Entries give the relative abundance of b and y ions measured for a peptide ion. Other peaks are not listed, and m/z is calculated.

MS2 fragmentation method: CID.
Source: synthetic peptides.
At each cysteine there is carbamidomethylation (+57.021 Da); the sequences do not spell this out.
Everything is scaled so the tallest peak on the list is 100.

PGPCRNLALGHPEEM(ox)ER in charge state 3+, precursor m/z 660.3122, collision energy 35
226.102 1 y3(2+)
252.134 1 b3
284.637 1 b5(2+)
304.162 1 y2
355.145 1 y5(2+)
398.200 2 b7(2+)
403.671 13 y6(2+)
412.165 1 b4
433.719 6 b8(2+)
451.197 3 y3
472.201 9 y7(2+)
490.261 6 b9(2+)
500.711 4 y8(2+)
518.771 4 b10(2+)
557.253 4 y9(2+)
568.266 3 b5
580.240 6 y4
587.301 100 b11(2+)
592.772 1 y10(2+)
635.827 3 b12(2+)
649.314 3 y11(2+)
682.309 1 b6
700.349 5 b13(2+)
706.335 1 y12(2+)
709.282 6 y5
764.870 9 b14(2+)
784.386 1 y13(2+)
795.393 2 b7
806.335 93 y6
838.388 3 b15(2+)
864.401 1 y14(2+)
866.430 7 b8
902.909 14 b16(2+)
912.928 3 y15(2+)
941.438 4 y16(2+)
943.394 4 y7
979.514 11 b9
1000.415 6 y8
1036.536 24 b10
1113.499 3 y9
1173.595 8 b11
1184.536 1 y10

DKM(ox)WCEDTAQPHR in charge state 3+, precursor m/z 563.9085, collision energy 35
175.119 7 y1
196.086 1 b3(2+)
205.119 7 y3(2+)
244.129 6 b2
269.148 3 y4(2+)
289.126 1 b4(2+)
304.667 3 y5(2+)
312.178 4 y2
355.191 14 y6(2+)
369.141 2 b5(2+)
391.165 6 b3
409.231 100 y3
412.704 4 y7(2+)
433.662 3 b6(2+)
477.225 6 y8(2+)
491.176 9 b7(2+)
537.289 42 y4
541.700 56 b8(2+)
557.241 12 y9(2+)
577.218 16 b9(2+)
577.244 16 b4
608.326 19 y5
641.247 17 b10(2+)
650.280 12 y10(2+)
689.774 2 b11(2+)
709.374 10 y6
723.798 39 y11(2+)
737.275 7 b5
758.303 12 b12(2+)
787.846 1 y12(2+)
824.401 7 y7
866.317 6 b6
953.444 4 y8
981.344 14 b7
1082.392 6 b8
1113.474 1 y9
1153.429 6 b9
1281.487 3 b10
1299.553 1 y10

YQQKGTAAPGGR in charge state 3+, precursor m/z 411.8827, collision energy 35
145.085 1 y3(2+)
175.119 7 y1
193.611 41 y4(2+)
229.130 9 y5(2+)
232.140 3 y2
264.648 5 y6(2+)
274.645 2 b4(2+)
289.162 15 y3
292.129 21 b2
303.156 2 b5(2+)
315.172 5 y7(2+)
343.683 4 y8(2+)
353.680 7 b6(2+)
386.215 100 y4
389.198 16 b7(2+)
407.730 3 y9(2+)
420.188 13 b3
424.717 36 b8(2+)
457.252 17 y5
471.759 46 y10(2+)
473.243 6 b9(2+)
528.289 22 y6
530.265 8 b11(2+)
535.789 7 y11(2+)
548.283 8 b4
605.304 2 b5
629.337 2 y7
686.358 5 y8
706.352 2 b6
777.389 5 b7
814.453 1 y9
848.426 9 b8